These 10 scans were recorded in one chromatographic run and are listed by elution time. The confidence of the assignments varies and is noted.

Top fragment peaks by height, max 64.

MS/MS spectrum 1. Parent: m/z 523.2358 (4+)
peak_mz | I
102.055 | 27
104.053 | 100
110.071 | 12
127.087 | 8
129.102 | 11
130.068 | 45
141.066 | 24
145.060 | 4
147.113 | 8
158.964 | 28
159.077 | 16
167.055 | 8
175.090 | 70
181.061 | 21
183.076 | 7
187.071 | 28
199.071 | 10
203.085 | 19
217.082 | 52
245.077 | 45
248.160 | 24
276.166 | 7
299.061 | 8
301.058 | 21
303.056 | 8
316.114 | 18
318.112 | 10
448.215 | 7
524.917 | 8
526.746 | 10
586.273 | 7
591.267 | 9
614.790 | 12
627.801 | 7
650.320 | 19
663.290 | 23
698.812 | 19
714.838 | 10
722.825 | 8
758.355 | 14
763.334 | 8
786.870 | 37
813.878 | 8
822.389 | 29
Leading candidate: MADEAGSEAHREGETRN[Deamidated]TK
Confidence: probable, 95%
Close rivals: none in contention
Intensity explained: 66% | Cleavages seen: 9 of 18 | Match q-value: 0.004 | Organism: Mus musculus | Observed mass: 2088.914 Da | Order not shown by the fragments: M1-A2, A9-N17
Fragment matches: 147.113 y1 | 248.160 y2 | 650.320 y11++ | 714.838 y12++ | 758.355 y13++ | 786.870 y14++ | 524.917 y14+++ | 822.389 y15++ | 203.085 b2 | 318.112 b3 | 129.102 y1-H2O | 813.878 y15-NH3++ | 175.090 a2 | 145.060 int(GS) | 159.077 int(AD-CO) | 187.071 int(AD) | 199.071 int(SE-H2O) | 217.082 int(SE) | 245.077 int(DE) | 316.114 int(ADE) | 102.055 imm E | 104.053 imm M | 110.071 imm H

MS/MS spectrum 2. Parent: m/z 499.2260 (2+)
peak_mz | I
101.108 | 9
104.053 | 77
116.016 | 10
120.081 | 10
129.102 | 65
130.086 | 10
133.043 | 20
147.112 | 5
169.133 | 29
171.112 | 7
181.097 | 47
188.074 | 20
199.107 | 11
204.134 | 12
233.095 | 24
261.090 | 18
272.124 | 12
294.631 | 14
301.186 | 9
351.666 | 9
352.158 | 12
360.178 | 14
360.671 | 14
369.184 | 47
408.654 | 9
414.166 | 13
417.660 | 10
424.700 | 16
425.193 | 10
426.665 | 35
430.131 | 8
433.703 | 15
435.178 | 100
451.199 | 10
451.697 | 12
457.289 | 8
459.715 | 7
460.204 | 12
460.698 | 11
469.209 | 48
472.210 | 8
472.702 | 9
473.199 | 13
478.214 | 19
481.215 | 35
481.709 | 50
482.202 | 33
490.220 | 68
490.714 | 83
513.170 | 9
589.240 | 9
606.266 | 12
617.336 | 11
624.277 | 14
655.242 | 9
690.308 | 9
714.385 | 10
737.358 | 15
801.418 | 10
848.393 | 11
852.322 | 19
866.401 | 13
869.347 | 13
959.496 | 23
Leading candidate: MELERPGK + a calcium ion in place of two protons (+37.947 Da) (site open)
Confidence: probable, 90%
Close rivals: none in contention
Observed mass: 996.437 Da
Fragment matches: 147.112 y1 | 204.134 y2 | 301.186 y3 | 457.289 y4 | 624.277 y5 | 737.358 y6 | 369.184 y6++ | 866.401 y7 | 433.703 y7++ | 261.090 b2 | 129.102 y1-H2O | 130.086 y1-NH3 | 606.266 y5-H2O | 360.178 y6-H2O++ | 360.671 y6-NH3++ | 848.393 y7-H2O | 424.700 y7-H2O++ | 425.193 y7-NH3++ | 417.660 b7-NH3++ | 233.095 a2 | 490.220 precursor-H2O++ | 490.714 precursor-NH3++ | 101.108 imm K | 104.053 imm M

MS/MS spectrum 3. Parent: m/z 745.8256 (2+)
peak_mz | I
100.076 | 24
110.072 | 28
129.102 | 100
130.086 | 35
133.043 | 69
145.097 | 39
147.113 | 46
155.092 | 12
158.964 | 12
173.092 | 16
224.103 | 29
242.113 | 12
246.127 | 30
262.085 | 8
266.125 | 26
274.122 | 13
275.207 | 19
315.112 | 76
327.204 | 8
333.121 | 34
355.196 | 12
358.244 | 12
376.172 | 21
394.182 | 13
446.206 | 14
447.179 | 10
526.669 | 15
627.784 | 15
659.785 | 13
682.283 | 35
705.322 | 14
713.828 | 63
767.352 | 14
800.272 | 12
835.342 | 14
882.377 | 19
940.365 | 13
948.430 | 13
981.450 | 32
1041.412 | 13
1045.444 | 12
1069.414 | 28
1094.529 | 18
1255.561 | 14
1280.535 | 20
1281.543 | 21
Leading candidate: ATC[Carbamidomethyl]LVDEEEM[Oxidation]KK plus a sodium ion in place of a proton (+21.982 Da), site not determined
Confidence: probable, 90%
Close rivals: none in contention
Organism: Mus musculus | Observed mass: 1489.637 Da
Fragment matches: 147.113 y1 | 275.207 y2 | 1045.444 y8 | 659.785 y10++ | 173.092 b2 | 333.121 b3 | 446.206 b4 | 682.283 b6 | 940.365 b8 | 1069.414 b9 | 129.102 y1-H2O | 130.086 y1-NH3 | 358.244 y3-CH4SO | 882.377 y7-CH4SO | 981.450 y8-CH4SO | 1094.529 y9-CH4SO | 627.784 y10-CH4SO++ | 315.112 b3-H2O | 1280.535 b11-CH4SO | 145.097 a2 | 1041.412 a9 | 713.828 precursor-CH4SO++ | 133.043 imm C(cam) | 1281.543 b11-CH4SO M+1

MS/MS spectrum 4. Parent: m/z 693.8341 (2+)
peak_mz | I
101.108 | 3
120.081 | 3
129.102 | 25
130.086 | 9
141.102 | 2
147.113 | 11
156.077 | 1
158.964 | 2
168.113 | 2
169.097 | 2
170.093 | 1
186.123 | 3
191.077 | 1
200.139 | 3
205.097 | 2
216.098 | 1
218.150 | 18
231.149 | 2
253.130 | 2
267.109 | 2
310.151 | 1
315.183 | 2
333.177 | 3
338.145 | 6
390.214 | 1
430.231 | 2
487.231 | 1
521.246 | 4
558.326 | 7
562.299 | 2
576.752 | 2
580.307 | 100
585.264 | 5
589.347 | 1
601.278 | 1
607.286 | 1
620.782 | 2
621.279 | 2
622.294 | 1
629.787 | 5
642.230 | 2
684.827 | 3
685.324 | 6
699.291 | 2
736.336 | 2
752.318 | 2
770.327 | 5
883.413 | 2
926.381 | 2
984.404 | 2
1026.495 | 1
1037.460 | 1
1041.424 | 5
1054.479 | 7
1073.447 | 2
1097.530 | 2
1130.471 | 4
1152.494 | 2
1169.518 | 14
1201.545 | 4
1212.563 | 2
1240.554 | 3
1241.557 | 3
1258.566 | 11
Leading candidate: KGFGNIATNEDAK with a sodium ion in place of a proton (+21.982 Da); the site is not settled
Confidence: probable, 90%
Close rivals: none in contention
Organism: Mus musculus | Observed mass: 1385.654 Da
Fragment matches: 147.113 y1 | 218.150 y2 | 333.177 y3 | 699.291 y6 | 770.327 y7 | 883.413 y8 | 1201.545 y11 | 601.278 y11++ | 1258.566 y12 | 629.787 y12++ | 186.123 b2 | 390.214 b4 | 1169.518 b11 | 585.264 b11++ | 1240.554 b12 | 620.782 b12++ | 129.102 y1-H2O | 130.086 y1-NH3 | 200.139 y2-H2O | 752.318 y7-H2O | 621.279 y12-NH3++ | 168.113 b2-H2O | 169.097 b2-NH3 | 315.183 b3-H2O | 487.231 b5-NH3 | 1037.460 b10-NH3 | 1152.494 b11-NH3 | 576.752 b11-NH3++ | 101.108 a1 | 1212.563 a12 | 684.827 precursor-H2O++ | 685.324 precursor-NH3++ | 205.097 int(GF) | 216.098 int(TN) | 120.081 imm F | 1241.557 b12 M+1

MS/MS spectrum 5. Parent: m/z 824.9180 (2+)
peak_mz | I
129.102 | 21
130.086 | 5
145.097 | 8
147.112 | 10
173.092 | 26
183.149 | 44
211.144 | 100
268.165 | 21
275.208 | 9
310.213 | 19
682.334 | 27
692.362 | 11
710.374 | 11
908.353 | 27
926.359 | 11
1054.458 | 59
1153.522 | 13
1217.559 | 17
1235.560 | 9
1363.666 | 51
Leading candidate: ATIPLVPNEEC[Carbamidomethyl]QKK with a sodium ion in place of a proton (+21.982 Da); the site is not settled
Confidence: possible, 40%
Close rivals: none in contention
Observed mass: 1647.821 Da
Fragment matches: 147.112 y1 | 275.208 y2 | 1054.458 y8 | 1153.522 y9 | 1363.666 y11 | 682.334 y11++ | 173.092 b2 | 129.102 y1-H2O | 130.086 y1-NH3 | 268.165 b3-H2O | 145.097 a2 | 183.149 int(IP-CO) | 211.144 int(IP) | 310.213 int(PLV)

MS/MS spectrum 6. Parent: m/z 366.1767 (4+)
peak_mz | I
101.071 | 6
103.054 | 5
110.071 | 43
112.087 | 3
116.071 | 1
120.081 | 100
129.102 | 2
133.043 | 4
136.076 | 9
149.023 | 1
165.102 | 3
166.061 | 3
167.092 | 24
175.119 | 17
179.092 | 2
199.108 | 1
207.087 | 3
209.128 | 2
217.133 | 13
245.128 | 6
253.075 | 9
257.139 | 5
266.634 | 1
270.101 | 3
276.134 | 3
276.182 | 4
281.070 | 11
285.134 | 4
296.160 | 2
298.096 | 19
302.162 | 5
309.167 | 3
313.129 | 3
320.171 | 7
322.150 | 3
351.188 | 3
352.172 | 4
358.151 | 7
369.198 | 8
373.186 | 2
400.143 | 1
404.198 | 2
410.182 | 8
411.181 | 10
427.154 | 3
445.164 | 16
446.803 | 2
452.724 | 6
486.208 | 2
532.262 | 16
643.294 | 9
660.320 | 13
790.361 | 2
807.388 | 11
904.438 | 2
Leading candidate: LC[Carbamidomethyl]HFPFQYH[Carbamidomethyl]R
Confidence: probable, 90%
Close rivals: none in contention
Intensity explained: 77% | Cleavages seen: 7 of 9 | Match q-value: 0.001 | Organism: Mus musculus | Observed mass: 1460.678 Da | Order not shown by the fragments: L1-H3
Fragment matches: 175.119 y1 | 369.198 y2 | 532.262 y3 | 266.634 y3++ | 660.320 y4 | 807.388 y5 | 404.198 y5++ | 904.438 y6 | 452.724 y6++ | 411.181 b3 | 351.188 y2-H2O | 352.172 y2-NH3 | 643.294 y4-NH3 | 322.150 y4-NH3++ | 790.361 y5-NH3 | 217.133 int(FP-CO) | 245.128 int(FP) | 257.139 int(HF-CO) | 270.101 int(C[Carbamidomethyl]H-CO) | 276.134 int(FQ) | 285.134 int(HF) | 298.096 int(C[Carbamidomethyl]H) | 358.151 int(YH[Carbamidomethyl]) | 373.186 int(PFQ) | 445.164 int(C[Carbamidomethyl]HF) | 486.208 int(QYH[Carbamidomethyl]) | 101.071 imm Q | 110.071 imm H | 112.087 imm R-NH3 | 120.081 imm F | 133.043 imm C(cam) | 136.076 imm Y

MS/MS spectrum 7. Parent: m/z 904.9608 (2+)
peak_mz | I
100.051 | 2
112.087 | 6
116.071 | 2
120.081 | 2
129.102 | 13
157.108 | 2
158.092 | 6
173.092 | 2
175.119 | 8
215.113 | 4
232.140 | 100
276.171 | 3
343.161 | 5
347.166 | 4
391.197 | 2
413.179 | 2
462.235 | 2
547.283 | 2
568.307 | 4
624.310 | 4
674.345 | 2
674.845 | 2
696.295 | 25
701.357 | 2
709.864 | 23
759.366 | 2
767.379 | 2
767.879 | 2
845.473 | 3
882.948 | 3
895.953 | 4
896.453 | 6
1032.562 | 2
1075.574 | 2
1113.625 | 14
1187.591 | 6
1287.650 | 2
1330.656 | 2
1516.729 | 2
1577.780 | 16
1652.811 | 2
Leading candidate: FKDAPDGPTVVLTVDGR plus a sodium ion in place of a proton (+21.982 Da), site not determined
Confidence: probable, 90%
Close rivals: none in contention
Organism: Mus musculus | Observed mass: 1807.907 Da
Fragment matches: 175.119 y1 | 232.140 y2 | 347.166 y3 | 547.283 y5 | 1113.625 y11 | 674.345 y13++ | 709.864 y14++ | 767.379 y15++ | 276.171 b2 | 391.197 b3 | 462.235 b4 | 696.295 b6 | 1577.780 b15 | 157.108 y1-H2O | 158.092 y1-NH3 | 215.113 y2-NH3 | 1330.656 y13-NH3 | 701.357 y14-NH3++ | 1516.729 y15-NH3 | 895.953 precursor-H2O++ | 896.453 precursor-NH3++ | 112.087 imm R-NH3 | 120.081 imm F | 674.845 y13++ M+1 | 767.879 y15++ M+1

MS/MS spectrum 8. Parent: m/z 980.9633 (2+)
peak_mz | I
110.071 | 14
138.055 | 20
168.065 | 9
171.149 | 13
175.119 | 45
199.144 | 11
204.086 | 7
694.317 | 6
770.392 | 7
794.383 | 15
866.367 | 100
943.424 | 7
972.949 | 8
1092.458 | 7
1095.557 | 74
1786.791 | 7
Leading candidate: VVIAC[Carbamidomethyl]EGDPEVPVHFDR, carrying a sodium ion in place of a proton (+21.982 Da) at an undetermined site
Confidence: possible, 40%
Close rivals: none in contention
Observed mass: 1959.912 Da
Fragment matches: 175.119 y1 | 770.392 y6 | 1095.557 y9 | 199.144 b2 | 694.317 b6 | 866.367 b8 | 1092.458 b10 | 1786.791 b16 | 171.149 a2 | 110.071 imm H

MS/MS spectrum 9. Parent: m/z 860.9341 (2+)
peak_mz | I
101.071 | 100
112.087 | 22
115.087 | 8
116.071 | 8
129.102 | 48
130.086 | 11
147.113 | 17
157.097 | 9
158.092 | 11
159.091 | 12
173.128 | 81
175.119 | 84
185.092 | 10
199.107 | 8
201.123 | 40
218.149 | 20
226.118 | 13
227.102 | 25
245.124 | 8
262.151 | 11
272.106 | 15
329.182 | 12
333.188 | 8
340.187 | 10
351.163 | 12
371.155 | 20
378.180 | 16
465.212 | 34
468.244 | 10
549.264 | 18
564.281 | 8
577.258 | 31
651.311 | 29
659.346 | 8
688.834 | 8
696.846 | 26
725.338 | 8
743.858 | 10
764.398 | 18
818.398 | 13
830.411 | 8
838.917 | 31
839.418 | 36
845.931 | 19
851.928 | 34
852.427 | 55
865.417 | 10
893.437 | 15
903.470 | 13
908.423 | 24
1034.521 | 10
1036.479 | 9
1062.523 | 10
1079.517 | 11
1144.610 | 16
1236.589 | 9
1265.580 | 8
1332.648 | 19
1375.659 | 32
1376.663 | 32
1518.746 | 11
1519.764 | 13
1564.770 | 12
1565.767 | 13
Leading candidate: SLQPEIQPFPQTASR + a sodium ion in place of a proton (+21.982 Da) (site open)
Confidence: probable, 90%
Close rivals: none in contention
Organism: Mus musculus | Observed mass: 1719.854 Da
Fragment matches: 175.119 y1 | 262.151 y2 | 333.188 y3 | 659.346 y6 | 903.470 y8 | 1144.610 y10 | 696.846 y12++ | 201.123 b2 | 329.182 b3 | 577.258 b5 | 818.398 b7 | 1062.523 b9 | 158.092 y1-NH3 | 245.124 y2-NH3 | 1375.659 y12-NH3 | 173.128 a2 | 549.264 a5 | 1034.521 a9 | 851.928 precursor-H2O++ | 852.427 precursor-NH3++ | 101.071 imm Q | 112.087 imm R-NH3 | 1376.663 y12-NH3 M+1

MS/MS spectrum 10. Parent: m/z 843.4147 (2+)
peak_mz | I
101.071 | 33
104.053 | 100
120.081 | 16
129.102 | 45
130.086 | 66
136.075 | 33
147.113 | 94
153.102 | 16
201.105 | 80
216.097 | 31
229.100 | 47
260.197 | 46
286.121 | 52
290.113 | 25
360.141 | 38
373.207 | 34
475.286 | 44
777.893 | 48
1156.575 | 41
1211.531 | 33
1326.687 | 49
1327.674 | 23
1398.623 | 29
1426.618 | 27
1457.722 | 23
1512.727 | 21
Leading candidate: MPMGLSTGVISDSQIK and a sodium ion in place of a proton (+21.982 Da), position not fixed by the fragments
Confidence: possible, 40%
Close rivals: none in contention
Observed mass: 1684.815 Da
Fragment matches: 147.113 y1 | 260.197 y2 | 475.286 y4 | 1156.575 y11 | 1326.687 y13 | 1457.722 y14 | 777.893 y15++ | 229.100 b2 | 360.141 b3 | 1211.531 b12 | 1426.618 b14 | 129.102 y1-H2O | 130.086 y1-NH3 | 201.105 a2 | 216.097 int(SQ) | 286.121 int(PMG) | 101.071 imm Q | 104.053 imm M

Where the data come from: Sample species: Mus musculus. The study used heparin affinity proteomics to identify heparin-binding proteins in pancreas and plasma of normal mice and mice with caerulein-induced acute pancreatitis. This dataset covers the heparin-bound fraction of plasma from normal mice and mice with acute pancreatitis. Conditions of this sample: strain: CD1; material: plasma; extract: heparin-bound fraction; health: normal pancreas. Peptides were generated by digestion with trypsin. Note that the instrument was Q Exactive.